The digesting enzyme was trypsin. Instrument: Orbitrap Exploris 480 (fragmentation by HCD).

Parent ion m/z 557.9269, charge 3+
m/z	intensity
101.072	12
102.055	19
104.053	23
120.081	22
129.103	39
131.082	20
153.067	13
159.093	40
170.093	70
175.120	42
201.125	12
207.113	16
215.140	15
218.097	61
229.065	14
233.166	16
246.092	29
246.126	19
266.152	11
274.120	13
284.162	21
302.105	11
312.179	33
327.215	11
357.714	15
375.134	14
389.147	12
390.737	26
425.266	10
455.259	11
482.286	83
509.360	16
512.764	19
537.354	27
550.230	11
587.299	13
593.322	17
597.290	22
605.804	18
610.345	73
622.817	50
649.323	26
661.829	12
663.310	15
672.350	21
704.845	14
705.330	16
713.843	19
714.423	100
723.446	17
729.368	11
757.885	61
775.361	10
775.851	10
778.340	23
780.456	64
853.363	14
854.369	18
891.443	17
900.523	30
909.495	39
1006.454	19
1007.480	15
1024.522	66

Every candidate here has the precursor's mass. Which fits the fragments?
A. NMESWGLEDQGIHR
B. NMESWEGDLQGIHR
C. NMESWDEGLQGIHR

Choose C, NMESWDEGLQGIHR.

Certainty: 99%
What each peak is: 482.286 = y4 | 610.345 = y5 | 1024.522 = y9 | 780.456 = y7 | 218.097 = a2 | 175.120 = y1 | 159.093 = W immonium | 909.495 = y8 | 312.179 = y2 | 246.092 = b2 | 649.323 = y11++ | 104.053 = M immonium | 597.290 = y10-NH3++ | 512.764 = y9++ | 713.843 = y12++ | 246.126 = int SW-CO | 102.055 = E immonium | 605.804 = y10++ | 593.322 = y5-NH3 | 705.330 = y12-NH3++ | 229.065 = b2-NH3 | 375.134 = b3 | 274.120 = int SW | 389.147 = int SWD | 101.072 = Q immonium | 425.266 = y3
Further peaks fit a co-eluting peptide: RLGPIKDLDLDMER [z=3] - 327.215 = b3 | 537.354 = b5 | 550.230 = y4 | 778.340 = y6 | 1006.454 = y8